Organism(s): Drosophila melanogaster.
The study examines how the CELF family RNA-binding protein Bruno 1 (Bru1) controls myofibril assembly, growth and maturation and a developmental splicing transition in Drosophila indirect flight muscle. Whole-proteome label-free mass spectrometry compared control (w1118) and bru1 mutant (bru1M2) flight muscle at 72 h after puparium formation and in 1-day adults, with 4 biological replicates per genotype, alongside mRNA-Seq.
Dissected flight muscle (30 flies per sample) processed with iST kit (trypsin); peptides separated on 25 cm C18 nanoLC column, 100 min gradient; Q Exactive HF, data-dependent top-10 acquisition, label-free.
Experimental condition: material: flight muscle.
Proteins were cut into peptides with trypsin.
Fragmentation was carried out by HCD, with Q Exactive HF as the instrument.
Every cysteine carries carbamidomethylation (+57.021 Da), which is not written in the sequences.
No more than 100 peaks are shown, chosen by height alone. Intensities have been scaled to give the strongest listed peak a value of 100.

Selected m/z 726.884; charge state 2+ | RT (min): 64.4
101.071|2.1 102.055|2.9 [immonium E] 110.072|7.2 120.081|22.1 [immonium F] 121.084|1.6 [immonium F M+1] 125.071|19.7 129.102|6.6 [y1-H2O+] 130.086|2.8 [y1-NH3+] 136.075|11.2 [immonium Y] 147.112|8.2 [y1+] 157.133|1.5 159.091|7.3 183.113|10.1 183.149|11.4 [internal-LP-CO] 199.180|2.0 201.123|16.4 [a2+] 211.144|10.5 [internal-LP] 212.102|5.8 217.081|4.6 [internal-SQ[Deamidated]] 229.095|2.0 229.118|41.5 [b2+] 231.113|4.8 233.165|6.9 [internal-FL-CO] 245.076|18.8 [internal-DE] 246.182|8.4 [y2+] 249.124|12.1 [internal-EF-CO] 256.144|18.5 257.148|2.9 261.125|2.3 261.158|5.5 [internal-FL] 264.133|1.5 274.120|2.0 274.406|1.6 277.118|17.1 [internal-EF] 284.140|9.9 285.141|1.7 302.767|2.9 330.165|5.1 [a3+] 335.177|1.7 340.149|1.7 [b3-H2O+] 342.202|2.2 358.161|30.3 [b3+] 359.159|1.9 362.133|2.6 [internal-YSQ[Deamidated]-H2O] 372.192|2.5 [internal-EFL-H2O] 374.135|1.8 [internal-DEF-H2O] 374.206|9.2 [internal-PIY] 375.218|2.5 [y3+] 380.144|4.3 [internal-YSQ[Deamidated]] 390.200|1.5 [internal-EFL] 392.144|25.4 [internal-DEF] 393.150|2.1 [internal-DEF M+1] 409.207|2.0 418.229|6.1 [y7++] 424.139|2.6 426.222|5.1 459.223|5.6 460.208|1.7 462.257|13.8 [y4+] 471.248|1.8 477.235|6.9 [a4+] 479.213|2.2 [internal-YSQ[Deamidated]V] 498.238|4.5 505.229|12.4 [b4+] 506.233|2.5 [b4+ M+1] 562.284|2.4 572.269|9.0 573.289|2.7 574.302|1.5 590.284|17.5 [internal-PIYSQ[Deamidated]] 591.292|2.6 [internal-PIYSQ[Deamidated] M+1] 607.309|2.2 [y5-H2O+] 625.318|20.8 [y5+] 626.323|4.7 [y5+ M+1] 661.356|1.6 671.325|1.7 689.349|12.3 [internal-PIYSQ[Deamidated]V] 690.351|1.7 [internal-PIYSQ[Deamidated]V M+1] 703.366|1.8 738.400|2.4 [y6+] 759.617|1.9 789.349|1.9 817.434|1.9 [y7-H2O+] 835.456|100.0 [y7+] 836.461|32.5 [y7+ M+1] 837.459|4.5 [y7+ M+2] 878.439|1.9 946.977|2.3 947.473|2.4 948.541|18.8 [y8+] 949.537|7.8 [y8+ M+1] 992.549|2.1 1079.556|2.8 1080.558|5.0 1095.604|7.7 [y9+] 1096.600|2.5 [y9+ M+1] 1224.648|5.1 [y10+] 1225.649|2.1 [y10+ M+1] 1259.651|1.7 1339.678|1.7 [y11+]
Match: LDEFLPIYSQ[Deamidated]VK (99%)
Mods: deamidation on Q10; Matched intensity: 77%; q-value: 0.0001; Observed mass: 1451.753 Da